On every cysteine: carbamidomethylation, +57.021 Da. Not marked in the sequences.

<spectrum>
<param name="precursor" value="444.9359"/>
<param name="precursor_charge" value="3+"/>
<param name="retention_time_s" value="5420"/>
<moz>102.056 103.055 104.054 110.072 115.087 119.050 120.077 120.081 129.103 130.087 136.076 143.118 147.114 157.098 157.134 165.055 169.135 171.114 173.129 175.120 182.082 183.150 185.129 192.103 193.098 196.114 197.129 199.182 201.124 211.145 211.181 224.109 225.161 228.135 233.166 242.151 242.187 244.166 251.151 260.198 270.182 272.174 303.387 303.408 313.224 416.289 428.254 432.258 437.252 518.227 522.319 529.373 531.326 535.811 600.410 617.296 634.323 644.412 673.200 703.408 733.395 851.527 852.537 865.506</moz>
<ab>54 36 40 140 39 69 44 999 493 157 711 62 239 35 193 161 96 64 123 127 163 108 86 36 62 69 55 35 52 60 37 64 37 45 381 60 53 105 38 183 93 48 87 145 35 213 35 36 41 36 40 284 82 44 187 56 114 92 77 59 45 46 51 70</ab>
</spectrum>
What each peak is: y1 147.114, y2 260.198, y4 416.289, y5 529.373, y6 600.410, b5 634.323, b6 733.395, y1-H2O 129.103, y1-NH3 130.087, y2-H2O 242.187, b2-NH3 211.145, b5-NH3 617.296, internal-AIG 242.151, internal-IGV 270.182, Imm-E 102.056, Imm-Y 136.076
Proposed peptide: VKEYNVAIGVLK (0.99)
Monoisotopic mass: 1331.7813 Da
Precursor error: +3.4 ppm
Share of listed intensity explained: 39%
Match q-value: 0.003
Protein: MICOS complex subunit Mic60 (Mitofilin, P91928)
Location: 238-249
Species: Drosophila melanogaster
Precursor neutral mass: 1331.786 Da
Residues the ladder does not order: V1-N5, G9-V10

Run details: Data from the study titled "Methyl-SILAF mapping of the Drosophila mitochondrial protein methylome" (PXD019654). The biological source of the sample is Drosophila melanogaster. Digestion enzyme: trypsin. The method of fragmentation was HCD.